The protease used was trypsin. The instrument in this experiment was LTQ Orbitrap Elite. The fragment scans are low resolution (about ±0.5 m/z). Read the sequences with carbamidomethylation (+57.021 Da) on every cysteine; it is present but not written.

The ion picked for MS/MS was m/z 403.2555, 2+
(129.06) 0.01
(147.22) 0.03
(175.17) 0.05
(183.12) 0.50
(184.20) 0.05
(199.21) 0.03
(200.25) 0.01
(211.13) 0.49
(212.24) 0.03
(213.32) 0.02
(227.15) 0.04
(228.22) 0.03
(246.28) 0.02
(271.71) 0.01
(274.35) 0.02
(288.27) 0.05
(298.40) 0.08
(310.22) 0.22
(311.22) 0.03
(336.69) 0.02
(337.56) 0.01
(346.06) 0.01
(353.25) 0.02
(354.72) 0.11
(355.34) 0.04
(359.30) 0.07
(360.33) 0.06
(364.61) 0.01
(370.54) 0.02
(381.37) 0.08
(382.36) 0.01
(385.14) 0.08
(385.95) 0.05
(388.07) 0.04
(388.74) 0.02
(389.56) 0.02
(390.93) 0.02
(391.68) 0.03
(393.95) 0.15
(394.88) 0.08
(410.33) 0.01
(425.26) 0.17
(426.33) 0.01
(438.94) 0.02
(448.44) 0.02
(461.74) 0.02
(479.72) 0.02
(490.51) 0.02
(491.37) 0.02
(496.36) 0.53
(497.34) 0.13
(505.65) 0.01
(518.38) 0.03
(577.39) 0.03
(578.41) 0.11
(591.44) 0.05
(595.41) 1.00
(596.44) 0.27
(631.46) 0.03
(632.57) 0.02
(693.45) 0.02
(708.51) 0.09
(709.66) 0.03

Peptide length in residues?
Residues: 7.

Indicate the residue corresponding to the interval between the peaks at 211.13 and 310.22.
For a gap of 99.09, the match is valine (V), with residue mass 99.07.

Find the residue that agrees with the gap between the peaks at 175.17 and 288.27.
The step is 113.10; leucine or isoleucine (L/I) has residue mass 113.08 and matches it.

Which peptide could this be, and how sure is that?
PLVAHLR, probable

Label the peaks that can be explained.
* 175.17 = y1
* 183.12 = a2
* 211.13 = b2
* 288.27 = y2
* 310.22 = b3
* 353.25 = a4
* 354.72 = y6²⁺
* 381.37 = b4
* 382.36 = b4+i
* 425.26 = y3
* 426.33 = y3+i
* 496.36 = y4
* 497.34 = y4+i
* 518.38 = b5
* 577.39 = y5-H2O
* 578.41 = y5-NH3
* 595.41 = y5
* 596.44 = y5+i
* 631.46 = b6
* 708.51 = y6
* 709.66 = y6+i